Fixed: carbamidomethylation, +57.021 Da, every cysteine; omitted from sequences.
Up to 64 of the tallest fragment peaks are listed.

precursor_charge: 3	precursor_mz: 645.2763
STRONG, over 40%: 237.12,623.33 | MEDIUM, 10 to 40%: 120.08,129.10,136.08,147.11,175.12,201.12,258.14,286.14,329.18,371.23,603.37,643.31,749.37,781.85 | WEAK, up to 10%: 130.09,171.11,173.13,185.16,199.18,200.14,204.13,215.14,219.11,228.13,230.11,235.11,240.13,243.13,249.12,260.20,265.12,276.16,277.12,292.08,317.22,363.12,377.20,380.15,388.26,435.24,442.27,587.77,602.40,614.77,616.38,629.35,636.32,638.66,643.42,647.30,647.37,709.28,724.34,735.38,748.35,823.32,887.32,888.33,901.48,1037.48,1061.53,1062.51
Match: EFVTGM[+15.9949]SGM[+15.9949]YHGDLTEK
Confidence: 0.90
Calculated mass: 1932.8234 Da | Matched intensity: 18% | Cleavages seen: 4 of 16 | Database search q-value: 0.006 | Source protein: TBC1 domain family member 9B (TBC1D9B, Q66K14) | Protein's organism: Homo sapiens | Order not fixed by the main ion series: E1-F2, V3-L14
Explained peaks: 129.10 (y1-H2O), 147.11 (y1), 136.08 (Y immonium), 258.14 (y2-H2O), 120.08 (F immonium), 276.16 (y2), 249.12 (a2), 130.09 (y1-NH3), 377.20 (y3), 277.12 (b2)

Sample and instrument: The sample was sourced from Homo sapiens. Sample details: strain: SUM159; material: cancer cells; resistance: MZ1-resistant; extract: total proteome. Proteolytic enzyme: trypsin. Dissociation method: HCD.